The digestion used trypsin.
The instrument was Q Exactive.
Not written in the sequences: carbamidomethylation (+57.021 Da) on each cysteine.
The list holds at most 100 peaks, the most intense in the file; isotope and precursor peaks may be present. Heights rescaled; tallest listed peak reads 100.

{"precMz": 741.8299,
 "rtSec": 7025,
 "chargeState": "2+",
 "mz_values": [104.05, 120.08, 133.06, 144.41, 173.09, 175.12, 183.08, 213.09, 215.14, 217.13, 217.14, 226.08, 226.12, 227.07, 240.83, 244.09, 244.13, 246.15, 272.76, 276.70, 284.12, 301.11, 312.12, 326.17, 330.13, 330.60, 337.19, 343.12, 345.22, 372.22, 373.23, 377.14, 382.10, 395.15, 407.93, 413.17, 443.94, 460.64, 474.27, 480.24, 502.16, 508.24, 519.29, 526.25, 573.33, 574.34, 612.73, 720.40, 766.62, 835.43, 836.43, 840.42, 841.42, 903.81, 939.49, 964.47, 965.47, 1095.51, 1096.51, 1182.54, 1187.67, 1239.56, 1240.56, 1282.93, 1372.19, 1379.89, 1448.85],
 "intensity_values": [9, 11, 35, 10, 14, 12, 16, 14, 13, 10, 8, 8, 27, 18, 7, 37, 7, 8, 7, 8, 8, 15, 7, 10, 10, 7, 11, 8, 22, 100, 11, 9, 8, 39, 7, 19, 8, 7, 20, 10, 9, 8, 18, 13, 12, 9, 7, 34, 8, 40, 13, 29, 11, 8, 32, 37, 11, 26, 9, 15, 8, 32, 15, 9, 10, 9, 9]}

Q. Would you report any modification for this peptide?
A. No, none.

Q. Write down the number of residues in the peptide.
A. Number of residues: 13.

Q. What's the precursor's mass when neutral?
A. 1481.645 Da. Working: subtract the proton mass 1.00728 from the m/z, then multiply by 2.

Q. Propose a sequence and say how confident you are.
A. DQGSMEDFVEGLR - 99%

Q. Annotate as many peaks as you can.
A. 175.12 y1; 345.22 y3; 474.27 y4; 573.33 y5; 720.40 y6; 835.43 y7; 964.47 y8; 1095.51 y9; 1182.54 y10; 1239.56 y11; 244.09 b2; 301.11 b3; 226.08 b2-18; 227.07 b2-17; 502.16 b5-17; 104.05 Imm-M; 120.08 Imm-F; 574.34 y5 isotope; 836.43 y7 isotope; 965.47 y8 isotope; 1096.51 y9 isotope; 1240.56 y11 isotope
Another precursor seems to contribute: EAETLVSSFFPQK (2+), giving 330.13 b3; 372.22 y3; 519.29 y4; 840.42 y7; 939.49 y8